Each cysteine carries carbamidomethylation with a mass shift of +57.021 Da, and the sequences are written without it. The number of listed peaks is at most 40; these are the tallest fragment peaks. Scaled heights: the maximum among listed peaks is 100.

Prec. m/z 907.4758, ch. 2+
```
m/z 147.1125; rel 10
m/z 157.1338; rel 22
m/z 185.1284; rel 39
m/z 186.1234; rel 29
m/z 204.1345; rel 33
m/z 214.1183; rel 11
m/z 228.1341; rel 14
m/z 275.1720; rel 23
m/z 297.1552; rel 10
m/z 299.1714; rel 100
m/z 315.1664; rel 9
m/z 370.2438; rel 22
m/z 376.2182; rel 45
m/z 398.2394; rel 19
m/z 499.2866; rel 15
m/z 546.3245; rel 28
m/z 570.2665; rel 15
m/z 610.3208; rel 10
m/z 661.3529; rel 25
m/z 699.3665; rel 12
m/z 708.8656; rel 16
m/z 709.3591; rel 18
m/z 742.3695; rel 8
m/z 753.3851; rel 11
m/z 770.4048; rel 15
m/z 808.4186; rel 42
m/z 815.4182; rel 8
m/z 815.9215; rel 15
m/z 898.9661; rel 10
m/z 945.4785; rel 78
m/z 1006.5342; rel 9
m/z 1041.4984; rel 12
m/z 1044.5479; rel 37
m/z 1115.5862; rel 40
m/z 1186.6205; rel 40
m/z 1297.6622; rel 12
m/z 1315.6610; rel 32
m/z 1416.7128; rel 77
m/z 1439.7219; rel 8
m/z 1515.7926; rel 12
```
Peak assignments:
147.1125  y(1) +K
204.1345  y(2) +G
275.1720  y(3) +A
376.2182  y(4) +T
546.3245  y(6) +GI
661.3529  y(7) +D
808.4186  y(8) +F
945.4785  y(9) +H
1044.5479  y(10) +V
1115.5862  y(11) +A
1186.6205  y(12) +A
1315.6610  y(13) +E
1416.7128  y(14) +T
708.8656  y(14) 2+
1515.7926  y(15) +V
815.4182  y(16) 2+ +N
185.1284  b(2) +AL
299.1714  b(3) +N
398.2394  b(4) +V
499.2866  b(5) +T
699.3665  b(7) +EA
770.4048  b(8) +A
1006.5342  b(10) +VH
186.1234  y(2)-H2O
1297.6622  y(13)-H2O
610.3208  b(6)-H2O
753.3851  b(8)-NH3
157.1338  a(2)
370.2438  a(4)
898.9661  precursor-NH3 2+
214.1183  NV internal
228.1341  LN internal
297.1552  NVT-H2O internal
315.1664  NVT internal
815.9215  y(16) 2+ 13C
Sequences that fit:
  ALNVTEAAVHFDGITAGK, high, 99%
Mods: none | Formula: C80H128N22O26 | Bonds covered: 15 of 17 | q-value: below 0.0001 | From protein: Probable cytosol aminopeptidase (pepA, Q6MH10) | Position in protein: 102-119 | Stretches of unproven order: A1-L2, G13-I14

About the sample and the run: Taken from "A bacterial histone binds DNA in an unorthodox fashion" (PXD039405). Experimental condition: organism: Bdellovibrio bacteriovorus; material: cells; extract: whole cell extract; method: Q Exactive, HCD, 120 min gradient. Protease for the digest: trypsin. The spectra were recorded with HCD fragmentation.